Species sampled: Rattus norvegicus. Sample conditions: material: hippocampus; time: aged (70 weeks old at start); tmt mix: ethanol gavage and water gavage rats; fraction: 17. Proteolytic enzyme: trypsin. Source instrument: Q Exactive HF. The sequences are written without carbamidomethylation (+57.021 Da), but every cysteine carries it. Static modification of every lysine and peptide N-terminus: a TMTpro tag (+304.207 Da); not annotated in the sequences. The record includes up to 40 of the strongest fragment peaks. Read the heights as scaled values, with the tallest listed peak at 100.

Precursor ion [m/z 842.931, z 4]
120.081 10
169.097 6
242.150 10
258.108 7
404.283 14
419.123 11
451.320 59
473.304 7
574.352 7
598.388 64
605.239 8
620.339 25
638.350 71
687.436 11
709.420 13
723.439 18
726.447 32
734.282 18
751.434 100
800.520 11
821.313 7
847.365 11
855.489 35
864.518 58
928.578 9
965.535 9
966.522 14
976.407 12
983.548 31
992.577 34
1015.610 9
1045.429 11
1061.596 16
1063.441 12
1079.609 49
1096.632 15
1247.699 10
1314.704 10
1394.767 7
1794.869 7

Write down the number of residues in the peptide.
The peptide is 23 residues long.

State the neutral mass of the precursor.
(m/z − 1.00728) × 4 = 3367.695 Da.

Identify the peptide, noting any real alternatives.
VSM(+15.99)ILQSPAFCEELESMIQEQFK
Chance of being right: 99%

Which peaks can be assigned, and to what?
mz,ion
751.434,b4
638.350,b3
598.388,y2
451.320,y1
864.518,b5
1079.609,b7
855.489,y4
992.577,b6
726.447,y3
983.548,y5
620.339,b3-18
734.282,internal PAFCEE
723.439,a4
1061.596,b7-18
1096.632,y6
966.522,y5-17
404.283,b1
709.420,y3-17
419.123,internal CEE
800.520,b5-64
687.436,b4-64
242.150,internal LQ
1247.699,b9
120.081,imm. F
1314.704,y8
1015.610,b7-64
965.535,y5-18
928.578,b6-64
605.239,internal PAFCE
1794.869,b13-18
258.108,internal QE
473.304,b2-18
1394.767,b10
574.352,b3-64
169.097,internal PA

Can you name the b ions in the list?
b1, b3, b4, b5, b6, b7, b9 and b10.

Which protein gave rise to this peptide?
Alpha-adducin (Add1, Q63028), residues 58 to 80.

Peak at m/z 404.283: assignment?
The peak at m/z 404.283 is assigned to b1, which represents the first residue (V), charge 1+.